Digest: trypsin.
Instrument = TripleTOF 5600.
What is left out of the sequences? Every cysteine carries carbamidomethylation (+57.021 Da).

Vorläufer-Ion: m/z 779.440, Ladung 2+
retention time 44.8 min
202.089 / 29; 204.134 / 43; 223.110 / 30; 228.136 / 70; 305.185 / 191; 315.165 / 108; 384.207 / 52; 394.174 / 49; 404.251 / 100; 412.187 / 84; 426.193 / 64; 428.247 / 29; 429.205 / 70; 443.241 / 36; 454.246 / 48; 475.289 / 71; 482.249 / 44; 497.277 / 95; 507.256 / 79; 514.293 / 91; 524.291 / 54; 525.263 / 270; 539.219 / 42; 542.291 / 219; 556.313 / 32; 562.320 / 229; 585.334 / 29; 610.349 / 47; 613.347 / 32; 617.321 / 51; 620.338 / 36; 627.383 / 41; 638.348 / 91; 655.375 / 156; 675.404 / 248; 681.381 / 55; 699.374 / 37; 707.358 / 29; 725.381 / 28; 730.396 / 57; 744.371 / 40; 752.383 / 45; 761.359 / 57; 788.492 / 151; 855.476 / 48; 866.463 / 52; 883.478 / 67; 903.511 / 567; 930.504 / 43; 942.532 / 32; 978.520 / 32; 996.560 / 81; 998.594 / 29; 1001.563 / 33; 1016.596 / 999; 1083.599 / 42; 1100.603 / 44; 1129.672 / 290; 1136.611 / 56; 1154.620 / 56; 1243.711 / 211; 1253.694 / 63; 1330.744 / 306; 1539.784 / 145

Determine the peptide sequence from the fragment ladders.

The 2+ precursor ion, m/z 779.440, has neutral mass 1556.865 Da.

y fragments, read from the C-terminus, starting with one water and one proton (19.018):
y2 204.134: +185.116 = a gap consistent with G + K
y3 305.185: +101.051 = T
y4 404.251: +99.066 = V
y5 475.289: +71.038 = A
y6 562.320: +87.031 = S
y7 675.404: +113.084 = L/I
y8 788.492: +113.088 = L/I
y9 903.511: +115.019 = D
y10 1016.596: +113.085 = L/I
y11 1129.672: +113.076 = L/I
y12 1243.711: +114.039 = N
y13 1330.744: +87.033 = S
From the final y ion to the whole peptide (MH+): 227.13 = a gap consistent with A + R, or L/I + N, or Q + V

The b series is read from the N-terminus and starts from a proton (1.007):
b? 228.136: +227.129 = a gap consistent with A + R, or L/I + N, or Q + V
b? 315.165: +87.029 = S
b? 429.205: +114.040 = N
b? 542.291: +113.086 = L/I
b? 655.375: +113.084 = L/I
b? 883.478: +228.103 = a gap consistent with D + L/I, or E + V, or M + P, or N + N
b? 996.560: +113.082 = L/I
b? 1083.599: +87.039 = S
b? 1154.620: +71.021 = A
b? 1253.694: +99.074 = V
MH+ minus water minus the last b ion: 286.17 = a gap of unknown composition

What the steps support is [227.129 Da]SNLLDLLSAVT[185.116 Da]; they leave the rest open. Leu and Ile weigh the same, so both are written L.

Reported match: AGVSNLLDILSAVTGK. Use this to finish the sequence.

AGV weighs 227.127, for the gap of 227.129.
GK weighs 185.116, for the gap of 185.116.
Whole peptide: calculated 1556.877 Da, measured 1556.865.

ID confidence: firm, 99%
Ion assignments:
204.13  y2+
228.14  b3+
305.19  y3+
315.17  b4+
404.25  y4+
412.19  b5-NH3+
428.25  int(SNLL)
429.21  b5+
443.24  y9-H2O++
475.29  y5+
514.29  a6+
524.29  b6-H2O+
525.26  b6-NH3+
542.29  b6+
562.32  y6+
613.35  y12-H2O++
627.38  a7+
638.35  b7-NH3+
655.38  b7+
675.40  y7+
752.38  b8-H2O+
788.49  y8+
866.46  b9-NH3+
883.48  b9+
903.51  y9+
996.56  b10+
998.59  y10-H2O+
1016.60  y10+
1083.60  b11+
1129.67  y11+
1136.61  b12-H2O+
1154.62  b12+
1243.71  y12+
1253.69  b13+
1330.74  y13+